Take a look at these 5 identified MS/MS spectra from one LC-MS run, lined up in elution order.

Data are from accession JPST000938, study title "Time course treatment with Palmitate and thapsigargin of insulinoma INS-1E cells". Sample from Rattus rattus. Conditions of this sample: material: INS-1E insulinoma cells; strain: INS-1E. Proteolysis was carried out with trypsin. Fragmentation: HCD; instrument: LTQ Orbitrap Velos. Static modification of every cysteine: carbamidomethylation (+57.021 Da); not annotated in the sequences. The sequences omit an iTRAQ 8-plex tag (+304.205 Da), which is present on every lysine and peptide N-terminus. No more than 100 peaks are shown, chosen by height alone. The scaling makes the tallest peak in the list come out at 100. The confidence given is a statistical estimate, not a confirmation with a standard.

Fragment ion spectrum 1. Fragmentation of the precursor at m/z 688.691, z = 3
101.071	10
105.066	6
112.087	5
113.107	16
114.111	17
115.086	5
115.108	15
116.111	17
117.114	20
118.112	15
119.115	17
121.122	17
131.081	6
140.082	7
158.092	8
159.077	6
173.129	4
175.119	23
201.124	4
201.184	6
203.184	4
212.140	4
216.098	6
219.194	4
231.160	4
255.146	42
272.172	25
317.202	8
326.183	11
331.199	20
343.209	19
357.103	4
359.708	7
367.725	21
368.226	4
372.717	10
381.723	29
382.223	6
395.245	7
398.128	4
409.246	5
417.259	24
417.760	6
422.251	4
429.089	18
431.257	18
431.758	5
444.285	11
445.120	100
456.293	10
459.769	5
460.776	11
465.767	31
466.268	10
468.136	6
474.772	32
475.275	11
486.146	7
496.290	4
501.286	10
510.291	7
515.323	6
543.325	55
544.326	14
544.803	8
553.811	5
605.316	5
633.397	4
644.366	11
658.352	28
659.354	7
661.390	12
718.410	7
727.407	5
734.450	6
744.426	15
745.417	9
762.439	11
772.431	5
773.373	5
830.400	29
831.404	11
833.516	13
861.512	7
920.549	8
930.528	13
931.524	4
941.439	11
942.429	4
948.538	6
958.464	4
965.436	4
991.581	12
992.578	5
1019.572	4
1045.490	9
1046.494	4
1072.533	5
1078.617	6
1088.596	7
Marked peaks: y1 +R = 175.119; y2 +P = 272.172; y3 +A = 343.209; y4 +I = 456.293; y5 +S = 543.325; y6 +D = 658.352; y7 +D = 773.373; y8 +G = 830.400; y9 +Q = 958.464; y10 +S = 1045.490; b1++ +R = 231.160; b3 +AE = 661.390; b3++ = 331.199; b4 +T = 762.439; b4++ = 381.723; b5 +V = 861.512; b5++ = 431.257; b6 +S = 948.538; b6++ = 474.772; b7 +A = 1019.572; b7++ = 510.291; b8++ +S = 553.811; y1-NH3 = 158.092; y2-NH3 = 255.146; y3-NH3 = 326.183; y9-NH3 = 941.439; b2-NH3 = 515.323; b3-NH3 = 644.366; b4-H2O = 744.426; b4-NH3 = 745.417; b4-H2O++ = 372.717; b5-H2O++ = 422.251; b6-H2O = 930.528; b6-H2O++ = 465.767; b7-H2O++ = 501.286; b8-H2O = 1088.596; b8-H2O++ = 544.803; a3 = 633.397; a4 = 734.450; a5 = 833.516; a6 = 920.549; a7 = 991.581; int. SA-CO = 131.081; int. SA = 159.077; int. TV-CO = 173.129; int. TV = 201.124; int. SQ = 216.098; imm Q = 101.071; imm R-NH3 = 112.087; tag reporter = 113.107; tag reporter = 114.111; tag reporter = 115.108; tag reporter = 116.111; tag reporter = 117.114; tag reporter = 118.112; tag reporter = 119.115; tag reporter = 121.122; b4++ isotope = 382.223; b5++ isotope = 431.758; b6-H2O++ isotope = 466.268; b6++ isotope = 475.275; y5 isotope = 544.326; y6 isotope = 659.354; y8 isotope = 831.404; b6-H2O isotope = 931.524; y9-NH3 isotope = 942.429; a7 isotope = 992.578; y10 isotope = 1046.494
ID: RAETVSASQGDDSIAPR [secure]
Theoretical neutral mass: 2063.0550 Da
Explained intensity: 73%
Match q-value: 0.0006

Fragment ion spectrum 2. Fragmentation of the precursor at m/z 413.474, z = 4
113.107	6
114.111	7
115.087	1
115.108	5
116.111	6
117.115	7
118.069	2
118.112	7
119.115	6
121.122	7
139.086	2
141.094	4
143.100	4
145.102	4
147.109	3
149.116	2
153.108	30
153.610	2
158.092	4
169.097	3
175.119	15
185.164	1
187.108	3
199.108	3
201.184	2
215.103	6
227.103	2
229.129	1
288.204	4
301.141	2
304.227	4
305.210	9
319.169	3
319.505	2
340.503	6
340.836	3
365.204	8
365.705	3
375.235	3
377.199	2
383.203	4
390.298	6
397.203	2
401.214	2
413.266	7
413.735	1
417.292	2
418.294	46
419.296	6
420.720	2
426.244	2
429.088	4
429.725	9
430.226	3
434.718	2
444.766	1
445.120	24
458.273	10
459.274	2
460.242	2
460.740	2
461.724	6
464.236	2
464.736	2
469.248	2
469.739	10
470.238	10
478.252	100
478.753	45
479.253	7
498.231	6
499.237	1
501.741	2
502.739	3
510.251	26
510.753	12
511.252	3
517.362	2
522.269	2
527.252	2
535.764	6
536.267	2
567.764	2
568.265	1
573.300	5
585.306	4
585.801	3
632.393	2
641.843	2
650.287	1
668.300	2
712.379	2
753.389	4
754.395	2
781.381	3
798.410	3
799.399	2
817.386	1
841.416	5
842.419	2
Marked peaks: y1 +R = 175.119; y2 +L = 288.204; y3 +S = 375.235; y4 +M[+15.9949] = 522.269; y6++ +RD = 397.203; y7++ +E = 461.724; y8++ +P = 510.251; y8+++ = 340.503; y9++ +D = 567.764; b1 +L = 418.294; b2 +V = 517.362; b3 +D = 632.393; y1-NH3 = 158.092; y4-CH4SO = 458.273; y5-CH4SO = 573.300; y6-CH4SO++ = 365.204; y7-CH4SO++ = 429.725; y8-CH4SO++ = 478.252; y8-NH3++ = 501.741; y9-CH4SO++ = 535.764; a1 = 390.298; int. PER = 383.203; int. DPER = 498.231; intact tag = 305.210; tag reporter = 113.107; tag reporter = 114.111; tag reporter = 115.108; tag reporter = 116.111; tag reporter = 117.115; tag reporter = 118.112; tag reporter = 119.115; tag reporter = 121.122; y8+++ isotope = 340.836; y6-CH4SO++ isotope = 365.705; b1 isotope = 419.296; y7-CH4SO++ isotope = 430.226; y4-CH4SO isotope = 459.274; y8-CH4SO++ isotope = 478.753; y8-CH4SO++ 2nd isotope = 479.253; int. DPER isotope = 499.237; y8++ isotope = 510.753; y8++ 2nd isotope = 511.252; y9-CH4SO++ isotope = 536.267; y9++ isotope = 568.265
ID: LVDPERDM[+15.9949]SLR [secure]
Theoretical neutral mass: 1649.8714 Da
Explained intensity: 67%
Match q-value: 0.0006

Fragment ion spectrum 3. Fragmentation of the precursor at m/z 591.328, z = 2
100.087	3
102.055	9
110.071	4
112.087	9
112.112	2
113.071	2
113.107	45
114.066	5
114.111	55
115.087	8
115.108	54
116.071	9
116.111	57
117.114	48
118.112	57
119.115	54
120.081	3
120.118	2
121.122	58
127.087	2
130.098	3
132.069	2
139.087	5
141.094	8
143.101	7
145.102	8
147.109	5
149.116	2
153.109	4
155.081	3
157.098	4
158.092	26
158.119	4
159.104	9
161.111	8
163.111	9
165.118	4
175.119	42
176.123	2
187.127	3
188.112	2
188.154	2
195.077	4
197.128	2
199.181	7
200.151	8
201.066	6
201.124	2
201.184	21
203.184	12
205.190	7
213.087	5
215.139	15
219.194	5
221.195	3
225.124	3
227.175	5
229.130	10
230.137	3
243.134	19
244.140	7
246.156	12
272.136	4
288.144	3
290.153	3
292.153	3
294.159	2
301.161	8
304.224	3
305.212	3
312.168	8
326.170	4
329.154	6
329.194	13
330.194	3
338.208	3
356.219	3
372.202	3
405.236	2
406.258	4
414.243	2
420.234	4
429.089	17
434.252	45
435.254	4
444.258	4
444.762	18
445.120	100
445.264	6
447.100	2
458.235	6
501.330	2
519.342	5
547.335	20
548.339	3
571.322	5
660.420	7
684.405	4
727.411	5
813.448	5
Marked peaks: y1 +R = 175.119; y2 +A = 246.156; b1 +E = 434.252; b2 +L = 547.335; b3 +L = 660.420; y1-NH3 = 158.092; y2-NH3 = 229.130; y3-CH4SO = 329.194; y4-CH4SO = 458.235; y5-CH4SO = 571.322; y6-CH4SO = 684.405; a1 = 406.258; a2 = 519.342; int. LLE-H2O = 338.208; int. LLE = 356.219; imm E = 102.055; imm R-NH3 = 112.087; intact tag = 305.212; tag reporter = 113.107; tag reporter = 114.111; tag reporter = 115.108; tag reporter = 116.111; tag reporter = 117.114; tag reporter = 118.112; tag reporter = 119.115; tag reporter = 120.118; tag reporter = 121.122; y1 isotope = 176.123; y2-NH3 isotope = 230.137; y3-CH4SO isotope = 330.194; b1 isotope = 435.254; b2 isotope = 548.339
ID: ELLEM[+15.9949]AR [secure]
Theoretical neutral mass: 1180.6429 Da
Explained intensity: 58%
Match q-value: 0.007
Source protein: Interferon regulatory factor 3 (Irf3, F7EXX5)

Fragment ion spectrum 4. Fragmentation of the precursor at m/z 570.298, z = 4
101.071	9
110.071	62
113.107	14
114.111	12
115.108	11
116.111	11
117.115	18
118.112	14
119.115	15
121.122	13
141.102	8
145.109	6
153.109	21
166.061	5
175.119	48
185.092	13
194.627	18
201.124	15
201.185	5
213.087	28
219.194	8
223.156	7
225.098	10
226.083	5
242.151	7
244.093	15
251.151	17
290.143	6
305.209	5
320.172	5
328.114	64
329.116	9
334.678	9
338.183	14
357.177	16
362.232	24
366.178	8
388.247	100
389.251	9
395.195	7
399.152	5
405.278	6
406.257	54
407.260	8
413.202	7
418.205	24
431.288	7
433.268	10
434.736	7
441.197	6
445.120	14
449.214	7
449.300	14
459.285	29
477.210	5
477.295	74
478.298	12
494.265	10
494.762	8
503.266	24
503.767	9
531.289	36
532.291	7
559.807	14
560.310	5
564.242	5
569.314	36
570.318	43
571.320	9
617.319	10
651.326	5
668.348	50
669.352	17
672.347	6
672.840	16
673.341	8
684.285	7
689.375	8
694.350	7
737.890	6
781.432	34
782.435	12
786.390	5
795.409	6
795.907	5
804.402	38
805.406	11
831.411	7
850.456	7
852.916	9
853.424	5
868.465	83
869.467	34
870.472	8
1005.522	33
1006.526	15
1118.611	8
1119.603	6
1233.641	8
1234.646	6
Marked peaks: y1 +R = 175.119; y2 +D = 290.143; y3 +Q = 418.205; y4 +L = 531.289; y5 +H = 668.348; y5++ = 334.678; y6 +L = 781.432; y7 +S = 868.465; y7++ = 434.736; y8 +H = 1005.522; y8++ = 503.266; y9 +L = 1118.611; y9++ = 559.807; y10 +D = 1233.641; y10++ = 617.319; y12++ +LQ = 737.890; y13++ +D = 795.409; y14++ +D = 852.916; b1 +T = 406.257; b2 +A = 477.295; b4 +PD = 689.375; b5 +D = 804.402; y5-NH3 = 651.326; y7-H2O = 850.456; y8-H2O++ = 494.265; y11-H2O++ = 672.347; y11-NH3++ = 672.840; b2-H2O = 459.285; b5-H2O = 786.390; a2 = 449.300; int. PD-CO = 185.092; int. SL = 201.124; int. PD = 213.087; int. LH-CO = 223.156; int. HS = 225.098; int. LQ = 242.151; int. QD = 244.093; int. LH = 251.151; int. LHS-H2O = 320.172; int. PDD = 328.114; int. LHS = 338.183; int. DLQ = 357.177; int. DLH = 366.178; int. APDD = 399.152; int. PDDL = 441.197; int. PDDLQD = 684.285; imm Q = 101.071; imm H = 110.071; intact tag = 305.209; tag reporter = 113.107; tag reporter = 114.111; tag reporter = 115.108; tag reporter = 116.111; tag reporter = 117.115; tag reporter = 118.112; tag reporter = 119.115; tag reporter = 121.122; int. PDD isotope = 329.116; b1 isotope = 407.260; b2 isotope = 478.298; y8-H2O++ isotope = 494.762; y8++ isotope = 503.767; y4 isotope = 532.291; y9++ isotope = 560.310; y5 isotope = 669.352; y11-NH3++ isotope = 673.341; y6 isotope = 782.435; y13++ isotope = 795.907; b5 isotope = 805.406; y14++ isotope = 853.424; y7 isotope = 869.467; y7 2nd isotope = 870.472; y8 isotope = 1006.526; y9 isotope = 1119.603; y10 isotope = 1234.646
ID: TAPDDLQDLHSLHLQDR [secure]
Theoretical neutral mass: 2277.1656 Da
Explained intensity: 77%
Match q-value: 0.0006
Source protein: Calpain-5 (Capn5, Q8R4C0)

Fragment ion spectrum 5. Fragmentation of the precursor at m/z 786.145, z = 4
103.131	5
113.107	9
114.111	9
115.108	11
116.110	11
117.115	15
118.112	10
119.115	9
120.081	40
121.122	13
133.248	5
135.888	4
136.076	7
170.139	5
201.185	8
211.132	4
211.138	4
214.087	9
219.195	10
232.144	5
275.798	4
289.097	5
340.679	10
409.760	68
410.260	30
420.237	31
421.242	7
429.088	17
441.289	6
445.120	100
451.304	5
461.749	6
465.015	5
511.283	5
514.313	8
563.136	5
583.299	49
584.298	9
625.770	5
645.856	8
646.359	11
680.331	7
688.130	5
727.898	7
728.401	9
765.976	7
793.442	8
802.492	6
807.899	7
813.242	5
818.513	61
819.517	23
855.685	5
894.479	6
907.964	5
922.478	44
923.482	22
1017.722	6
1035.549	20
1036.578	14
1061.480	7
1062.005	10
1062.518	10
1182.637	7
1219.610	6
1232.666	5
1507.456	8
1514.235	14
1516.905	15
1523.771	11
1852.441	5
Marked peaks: y2 +GR = 232.144; y5 +PGK = 818.513; y5++ = 409.760; y10++ = 645.856; b1 +D = 420.237; b2 +Y = 583.299; b4 +PL = 793.442; b5 +E = 922.478; b6 +L = 1035.549; b7 +F = 1182.637; a5 = 894.479; int. QC = 289.097; imm Y = 136.076; tag reporter = 113.107; tag reporter = 114.111; tag reporter = 115.108; tag reporter = 116.110; tag reporter = 117.115; tag reporter = 118.112; tag reporter = 119.115; tag reporter = 121.122; y5++ isotope = 410.260; b1 isotope = 421.242; b2 isotope = 584.298; y10++ isotope = 646.359; y5 isotope = 819.517; b5 isotope = 923.482
ID: DYPLELFM[+15.9949]AQCYGNVSDPGKGR [probable]
Theoretical neutral mass: 3140.5521 Da
Explained intensity: 53%
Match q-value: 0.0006
Source protein: 2-oxoisovalerate dehydrogenase subunit alpha, mitochondrial (Bckdha, P11960)